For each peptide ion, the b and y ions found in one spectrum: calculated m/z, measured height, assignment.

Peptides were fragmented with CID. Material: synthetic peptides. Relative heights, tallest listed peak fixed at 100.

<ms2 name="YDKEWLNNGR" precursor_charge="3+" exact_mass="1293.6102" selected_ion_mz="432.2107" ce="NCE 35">
<mzs>175.119 204.100 230.617 232.140 279.098 287.159 346.183 361.661 380.198 407.193 418.203 460.226 475.224 508.767 532.246 536.235 566.281 573.310 722.314 759.390 835.398 888.432 949.441</mzs>
<intensities>7 2 10 10 16 12 32 12 4 2 44 100 9 67 3 4 70 9 14 1 5 2 1</intensities>
<annotation>"y1" "b3++" "y4++" "y2" "b2" "y5++" "y3" "b5++" "y6++" "b3" "b6++" "y4" "b7++" "y8++" "b8++" "b4" "y9++" "y5" "b5" "y6" "b6" "y7" "b7"</annotation>
</ms2>

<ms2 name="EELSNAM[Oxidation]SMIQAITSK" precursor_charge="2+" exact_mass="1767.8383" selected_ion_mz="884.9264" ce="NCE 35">
<mzs>259.092 335.193 372.177 446.252 448.277 459.209 519.314 563.286 573.251 644.289 647.372 699.342 760.456 791.324 820.405 878.356 891.497 978.529 1009.396 1122.481 1125.564 1196.601 1250.539 1310.644 1321.576 1397.676 1434.660 1510.760 1535.708 1622.740</mzs>
<intensities>3 46 3 2 12 7 13 2 5 38 28 8 17 7 100 1 5 25 4 7 24 16 5 10 4 10 14 9 3 1</intensities>
<annotation>"b2" "y3" "b3" "y8++" "y4" "b4" "y5" "y10++" "b5" "b6" "y6" "y13++" "y7" "b7" "y15++" "b8" "y8" "y9" "b9" "b10" "y10" "y11" "b11" "y12" "b12" "y13" "b13" "y14" "b14" "b15"</annotation>
</ms2>

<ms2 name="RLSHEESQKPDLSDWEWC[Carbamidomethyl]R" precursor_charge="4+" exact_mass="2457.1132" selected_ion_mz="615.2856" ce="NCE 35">
<mzs>175.119 179.116 208.447 247.645 261.118 270.192 280.472 312.167 323.158 325.639 335.150 357.224 376.688 398.207 418.679 420.204 436.549 474.244 476.193 484.233 494.283 503.255 519.709 521.229 540.581 541.597 576.251 603.624 623.326 646.638 650.271 654.321 655.620 682.290 701.306 708.664 710.863 730.317 746.338 752.369 754.379 810.367 811.892 836.351 839.401 853.883 951.378 967.459 969.453 982.926 1038.410 1051.455 1095.554 1142.508 1151.494 1151.513 1192.607 1266.521 1363.574</mzs>
<intensities>1 1 1 3 5 2 3 11 2 2 11 5 10 6 10 6 11 12 7 15 21 14 7 74 16 67 9 100 9 38 56 11 5 8 10 7 16 11 22 11 25 12 75 30 7 16 11 5 20 7 6 1 2 1 1 1 1 1 1</intensities>
<annotation>"y1" "b3++" "b5+++" "b4++" "y3++" "b2" "b7+++" "b5++" "b8+++" "y4++" "y2" "b3" "b6++" "b10+++" "y5++" "b7++" "b11+++" "b12+++" "y6++" "b8++" "b4" "b13+++" "y7++" "y3" "y12+++" "b14+++" "y8++" "b15+++" "b5" "b16+++" "y4" "b11++" "y15+++" "y10++" "y16+++" "b17+++" "b12++" "y17+++" "y11++" "b6" "b13++" "y12++" "b14++" "y5" "b7" "y13++" "y6" "b8" "b16++" "y15++" "y7" "y16++" "b9" "b18++" "y8" "y18++" "b10" "y9" "y10"</annotation>
</ms2>

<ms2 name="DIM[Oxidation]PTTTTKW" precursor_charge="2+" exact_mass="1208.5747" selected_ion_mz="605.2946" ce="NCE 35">
<mzs>205.097 229.118 333.192 369.195 376.154 417.721 434.240 473.206 491.239 503.250 535.287 547.781 574.254 636.335 675.302 737.383 776.349 834.436 877.397 981.471 1005.492</mzs>
<intensities>9 6 4 1 37 1 4 1 81 6 6 5 8 5 3 2 3 100 6 19 17</intensities>
<annotation>"y1" "b2" "y2" "y6++" "b3" "y7++" "y3" "b4" "y8++" "b9++" "y4" "y9++" "b5" "y5" "b6" "y6" "b7" "y7" "b8" "y8" "b9"</annotation>
</ms2>

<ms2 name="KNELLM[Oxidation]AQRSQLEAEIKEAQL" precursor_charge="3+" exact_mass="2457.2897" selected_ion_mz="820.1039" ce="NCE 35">
<mzs>243.140 243.145 260.160 331.198 351.213 372.188 373.199 451.253 460.240 472.747 485.272 515.774 550.798 572.316 588.335 594.314 598.356 636.346 658.343 701.419 714.885 745.391 757.912 779.406 830.462 857.460 879.446 901.499 930.978 935.988 944.487 987.520 1000.036 1030.542 1044.062 1064.557 1100.076 1100.588 1108.583 1143.626 1164.105 1165.605 1187.620 1271.684 1315.679 1358.716 1428.763 1514.817 1557.805 1628.842 1713.913 1757.885 1870.969</mzs>
<intensities>4 4 2 3 3 2 1 1 1 2 6 1 3 3 18 2 8 2 14 27 26 6 7 19 5 19 67 19 23 100 27 28 20 13 23 24 56 56 31 9 16 91 3 1 2 2 1 1 1 1 1 1 1</intensities>
<annotation>"b4++" "b2" "y2" "y3" "y6++" "b3" "b6++" "y8++" "y4" "b8++" "b4" "y9++" "b9++" "y10++" "y5" "b10++" "b5" "y11++" "b11++" "y6" "b12++" "b6" "y13++" "b13++" "y7" "y15++" "b15++" "y8" "y16++" "b16++" "b8" "y17++" "b17++" "y9" "y18++" "b18++" "b19++" "b9" "y19++" "y10" "b20++" "y20++" "b10" "y11" "b11" "y12" "b12" "y13" "b13" "b14" "y15" "b15" "b16"</annotation>
</ms2>

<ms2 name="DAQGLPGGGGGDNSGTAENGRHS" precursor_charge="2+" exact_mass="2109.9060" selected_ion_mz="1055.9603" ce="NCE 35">
<mzs>315.130 372.151 399.210 456.231 485.235 565.253 570.274 582.288 622.766 639.310 651.277 696.331 699.317 708.298 736.809 753.353 765.320 770.354 810.374 813.846 867.396 870.388 871.402 898.899 928.423 934.910 962.928 982.422 998.447 1003.439 1015.455 1096.465 1129.498 1183.497 1240.519 1244.525 1301.547 1341.567 1358.568 1412.604 1415.589 1472.611 1529.632 1541.646 1626.685 1655.689 1712.711 1739.769 1796.791 1868.812</mzs>
<intensities>1 6 1 3 5 1 11 1 1 1 1 1 9 1 2 2 3 12 1 100 2 10 5 22 9 1 4 6 63 24 9 2 39 1 1 2 4 2 6 1 6 6 5 3 66 1 1 1 2 3</intensities>
<annotation>"b3" "b4" "y3" "y4" "b5" "y11++" "y5" "b6" "y12++" "b7" "y13++" "b8" "y6" "y15++" "y16++" "b9" "y17++" "y7" "b10" "y18++" "b11" "y19++" "y8" "y20++" "y9" "b21++" "y21++" "b12" "y22++" "b22++" "y10" "b13" "y11" "b14" "b15" "y12" "y13" "b16" "y14" "b17" "y15" "y16" "y17" "b18" "y18" "b19" "b20" "y19" "y20" "b21"</annotation>
</ms2>

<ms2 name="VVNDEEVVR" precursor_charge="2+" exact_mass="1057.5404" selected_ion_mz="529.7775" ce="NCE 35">
<mzs>175.119 199.144 274.187 313.187 373.256 428.214 430.709 480.243 502.298 557.257 631.341 686.299 746.368 785.368 860.411 884.436 959.479</mzs>
<intensities>4 19 7 4 5 4 10 6 8 2 8 2 13 4 100 5 3</intensities>
<annotation>"y1" "b2" "y2" "b3" "y3" "b4" "y7++" "y8++" "y4" "b5" "y5" "b6" "y6" "b7" "y7" "b8" "y8"</annotation>
</ms2>

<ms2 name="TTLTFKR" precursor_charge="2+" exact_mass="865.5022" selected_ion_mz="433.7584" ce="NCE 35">
<mzs>175.119 203.103 276.169 303.214 316.187 332.711 346.703 383.235 417.234 450.282 551.330 564.303 664.414 692.398 765.462</mzs>
<intensities>29 27 3 7 2 89 1 33 8 28 78 2 100 1 2</intensities>
<annotation>"y1" "b2" "y4++" "y2" "b3" "y5++" "b6++" "y6++" "b4" "y3" "y4" "b5" "y5" "b6" "y6"</annotation>
</ms2>

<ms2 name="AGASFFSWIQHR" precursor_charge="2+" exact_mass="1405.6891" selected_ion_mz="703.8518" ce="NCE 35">
<mzs>287.135 312.178 413.720 434.203 440.236 487.254 553.320 560.788 581.272 604.304 616.796 639.823 668.304 668.333 739.400 826.432 854.383 967.467 973.500 1095.526 1120.569 1207.601 1232.585 1278.638 1335.659</mzs>
<intensities>3 18 3 6 41 9 54 19 13 26 3 15 19 19 44 100 20 8 80 5 16 4 15 1 1</intensities>
<annotation>"b4" "y2" "y6++" "b5" "y3" "y7++" "y4" "y8++" "b6" "y9++" "b11++" "y10++" "b7" "y11++" "y5" "y6" "b8" "b9" "y7" "b10" "y8" "y9" "b11" "y10" "y11"</annotation>
</ms2>

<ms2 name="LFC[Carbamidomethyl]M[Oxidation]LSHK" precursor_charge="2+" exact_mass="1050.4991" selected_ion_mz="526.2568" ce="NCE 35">
<mzs>147.113 261.160 284.172 316.165 371.204 396.181 421.190 453.204 469.715 484.288 568.226 631.323 681.310 768.342 791.354 905.401 938.422</mzs>
<intensities>1 16 7 1 18 45 12 2 63 10 5 19 8 4 100 16 7</intensities>
<annotation>"y1" "b2" "y2" "y5++" "y3" "y6++" "b3" "b7++" "y7++" "y4" "b4" "y5" "b5" "b6" "y6" "b7" "y7"</annotation>
</ms2>

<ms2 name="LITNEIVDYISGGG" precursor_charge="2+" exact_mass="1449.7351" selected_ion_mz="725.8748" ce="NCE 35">
<mzs>227.175 277.114 328.223 390.198 442.266 553.262 571.309 668.289 684.393 767.357 783.461 880.441 898.488 1009.484 1061.551 1123.527 1174.635 1224.574 1261.667 1318.689 1337.658</mzs>
<intensities>2 20 3 20 2 28 21 100 49 64 88 22 33 3 30 3 59 1 13 1 1</intensities>
<annotation>"b2" "y4" "b3" "y5" "b4" "y6" "b5" "y7" "b6" "y8" "b7" "y9" "b8" "y10" "b9" "y11" "b10" "y12" "b11" "b12" "y13"</annotation>
</ms2>

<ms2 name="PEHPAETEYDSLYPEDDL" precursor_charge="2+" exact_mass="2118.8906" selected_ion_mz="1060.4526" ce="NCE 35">
<mzs>362.156 364.162 461.214 491.198 532.251 585.241 588.251 628.757 661.294 685.299 751.314 762.342 766.831 815.357 864.399 879.878 891.384 937.392 947.405 951.431 994.905 1011.926 1054.448 1066.458 1169.475 1229.521 1256.507 1358.563 1369.591 1459.611 1532.654 1588.654 1629.707 1756.744 1758.749 1893.802</mzs>
<intensities>1 1 1 1 1 1 66 1 2 1 26 1 2 1 1 2 4 10 1 4 12 2 1 1 12 2 2 1 25 1 100 1 1 1 1 1</intensities>
<annotation>"y3" "b3" "b4" "y4" "b5" "b10++" "y5" "b11++" "b6" "b12++" "y6" "b7" "b13++" "b14++" "y7" "b15++" "b8" "b16++" "y16++" "y8" "b17++" "y17++" "b9" "y9" "b10" "y10" "b11" "y11" "b12" "y12" "b13" "y13" "b14" "y15" "b15" "y16"</annotation>
</ms2>

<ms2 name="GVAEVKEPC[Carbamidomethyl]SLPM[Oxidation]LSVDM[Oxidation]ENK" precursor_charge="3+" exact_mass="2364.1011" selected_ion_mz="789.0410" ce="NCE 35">
<mzs>228.134 261.156 269.121 357.177 357.195 376.168 390.198 405.721 456.245 476.226 529.253 537.234 584.340 585.795 598.270 634.321 652.261 654.812 698.328 707.839 713.383 751.329 764.381 778.344 807.897 810.436 838.361 857.431 891.391 914.945 951.445 955.439 970.466 988.462 1004.973 1052.984 1057.498 1069.494 1098.481 1154.547 1170.582 1195.533 1308.617 1395.649 1414.671 1527.755 1652.733 1713.855</mzs>
<intensities>1 1 1 2 2 1 1 1 6 1 3 4 3 14 100 2 13 5 2 5 7 7 12 1 2 1 12 4 9 3 5 13 2 3 11 1 4 6 2 1 41 31 1 1 1 1 1 1</intensities>
<annotation>"b3" "y2" "y4++" "b4" "b7++" "y6++" "y3" "b8++" "b5" "y8++" "b10++" "y4" "b6" "b11++" "y10++" "b12++" "y5" "y11++" "y12++" "b13++" "b7" "y6" "b14++" "y13++" "b15++" "b8" "y7" "b16++" "y15++" "b17++" "y8" "y16++" "b9" "b18++" "y17++" "b19++" "b10" "y18++" "y9" "y20++" "b11" "y10" "y11" "y12" "b13" "b14" "y14" "b16"</annotation>
</ms2>

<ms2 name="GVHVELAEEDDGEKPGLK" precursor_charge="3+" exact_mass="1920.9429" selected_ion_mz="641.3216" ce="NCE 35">
<mzs>197.116 260.197 271.687 294.156 317.218 318.179 336.208 353.698 364.719 393.224 414.271 418.219 422.232 479.746 482.740 522.267 540.254 542.366 544.267 608.788 626.278 635.351 644.307 671.409 690.799 700.849 706.388 728.430 765.370 803.373 814.904 835.431 843.457 883.434 888.426 932.968 958.484 964.473 1079.500 1087.527 1194.527 1216.569 1251.549 1287.606 1380.591 1400.690 1529.733</mzs>
<intensities>1 2 3 23 2 1 1 2 57 16 36 4 40 29 4 10 4 15 22 15 5 32 1 7 2 22 25 21 64 5 100 31 21 24 8 1 16 17 19 5 11 3 1 1 6 1 1</intensities>
<annotation>"b4++" "y2" "y5++" "b3" "y3" "b6++" "y6++" "b7++" "y7++" "b4" "y4" "b8++" "y8++" "y9++" "b9++" "b5" "b10++" "y5" "y10++" "y11++" "b12++" "b6" "y12++" "y6" "b13++" "y13++" "b7" "y7" "y14++" "b15++" "y15++" "b8" "y8" "y16++" "b17++" "y17++" "y9" "b9" "b10" "y10" "b11" "y11" "b12" "y12" "b13" "y13" "y14"</annotation>
</ms2>